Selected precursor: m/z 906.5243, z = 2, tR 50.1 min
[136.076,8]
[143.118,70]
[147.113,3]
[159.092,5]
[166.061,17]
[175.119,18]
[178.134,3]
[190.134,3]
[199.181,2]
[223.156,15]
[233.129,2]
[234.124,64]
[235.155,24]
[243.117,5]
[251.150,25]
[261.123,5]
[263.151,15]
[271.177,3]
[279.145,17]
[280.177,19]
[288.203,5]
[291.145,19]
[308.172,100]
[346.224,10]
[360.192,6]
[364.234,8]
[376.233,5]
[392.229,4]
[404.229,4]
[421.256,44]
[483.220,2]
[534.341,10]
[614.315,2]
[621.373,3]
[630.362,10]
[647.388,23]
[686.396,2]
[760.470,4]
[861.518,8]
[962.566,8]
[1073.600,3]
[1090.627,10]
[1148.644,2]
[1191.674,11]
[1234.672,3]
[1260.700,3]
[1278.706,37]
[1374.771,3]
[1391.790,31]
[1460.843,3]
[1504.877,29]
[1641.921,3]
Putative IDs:
  (cam)-IHLISTQTTIPYVLR, probability 0.75
  IH(cam)LISTQTTIPYVLR, probability 0.10
These differ only in where the modification sits.
Protein match: Fibrinogen gamma chain (FGG, F6W2Y1)
Organism: Equus caballus
Ions assigned (first sequence): b2 (308.172) | a1 (143.118) | b3 (421.256) | y11 (1278.706) | y12 (1391.790) | y13 (1504.877) | int(HL) (251.150) | y5 (647.388) | a2 (280.177) | y1 (175.119) | int(HL-28) (223.156) | y10 (1191.674) | y9 (1090.627) | b4 (534.341) | y5-17 (630.362) | y8 (962.566) | immonium Y (136.076) | int(HLI) (364.234) | y7 (861.518) | int(PYV) (360.192) | int(PY) (261.123) | y2 (288.203) | y6 (760.470) | y14 (1641.921) | y9-17 (1073.600) | y12-17 (1374.771) | b5 (621.373) | y11-18 (1260.700) | y2-17 (271.177) | int(PY-28) (233.129)

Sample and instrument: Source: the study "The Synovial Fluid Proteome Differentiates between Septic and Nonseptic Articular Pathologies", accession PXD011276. The sample was obtained from Equus caballus. The study profiles the equine synovial fluid proteome to find protein markers that separate septic from non-septic joint disease, and osteoarthritis from osteochondrosis. Synovial fluid from clinically diagnosed horses and from healthy abattoir joints was compared by label-free quantitative proteomics. The runs here cover the healthy, osteoarthritis and osteochondrosis groups. The sample: material: synovial fluid; health: osteoarthritis; extract: ProteoMiner low-abundance protein enrichment, on-bead tryptic digest. The peptides result from digestion with trypsin. The experiment used Q Exactive as its mass spectrometer.